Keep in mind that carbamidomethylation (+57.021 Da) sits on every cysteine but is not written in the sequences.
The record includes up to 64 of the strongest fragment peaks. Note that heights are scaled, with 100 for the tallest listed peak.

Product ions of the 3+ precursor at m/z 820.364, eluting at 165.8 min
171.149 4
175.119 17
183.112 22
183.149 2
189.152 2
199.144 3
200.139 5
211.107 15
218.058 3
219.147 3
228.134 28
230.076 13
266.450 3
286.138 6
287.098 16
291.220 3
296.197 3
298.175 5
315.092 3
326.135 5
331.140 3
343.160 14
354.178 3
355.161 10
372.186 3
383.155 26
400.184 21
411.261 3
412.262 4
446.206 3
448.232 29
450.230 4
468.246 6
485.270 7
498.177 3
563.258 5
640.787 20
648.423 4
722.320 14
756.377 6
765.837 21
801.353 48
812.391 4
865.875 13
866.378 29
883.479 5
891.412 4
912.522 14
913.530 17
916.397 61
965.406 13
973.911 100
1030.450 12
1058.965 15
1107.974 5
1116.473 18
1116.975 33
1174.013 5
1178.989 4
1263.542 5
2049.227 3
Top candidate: LNN(deam)GIDTEASYPYEGRDDICR
How sure: 99%
Lower-ranked matches: -
PTMs: deamidation on N3; Chemical formula: C102H155N29O40S; Intensity explained: 75%; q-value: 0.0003; Protein: Cathepsin L (TRIADDRAFT_35658, B3RS81); Residues: 187-207; Observed mass: 2458.070 Da; Order taken from the database: L1-N2, P12-E14, G15-D17, I19-C20
Fragment annotation: 175.119 [y1], 200.139 [a2], 211.107 [b2-17], 228.134 [b2], 230.076 [int(NN(deam))], 286.138 [int(N(deam)GI)], 287.098 [int(NN(deam)G)], 326.135 [b3-17], 343.160 [b3], 372.186 [a4], 383.155 [b4-17], 400.184 [b4], 446.206 [y7(2+)], 448.232 [y3], 563.258 [y4], 640.787 [y10(2+)], 722.320 [y11(2+)], 765.837 [y12(2+)], 801.353 [y13(2+)], 865.875 [y14(2+)], 891.412 [y7], 916.397 [y15(2+)], 965.406 [y16-17(2+)], 973.911 [y16(2+)], 1030.450 [y17(2+)], 1058.965 [y18(2+)], 1107.974 [y19-17(2+)], 1116.473 [y19(2+)], 1116.975 [y19(2+) M+1], 1263.542 [y10-17]

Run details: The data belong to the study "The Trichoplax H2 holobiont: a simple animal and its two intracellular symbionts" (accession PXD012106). The biological material was derived from Trichoplax sp. H2. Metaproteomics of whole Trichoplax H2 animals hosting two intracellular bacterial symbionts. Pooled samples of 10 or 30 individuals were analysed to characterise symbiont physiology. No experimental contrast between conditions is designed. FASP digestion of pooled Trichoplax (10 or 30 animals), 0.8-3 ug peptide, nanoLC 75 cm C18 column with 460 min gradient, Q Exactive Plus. Sample details: material: whole animals. The protease used was trypsin. For these spectra the fragmentation method was HCD.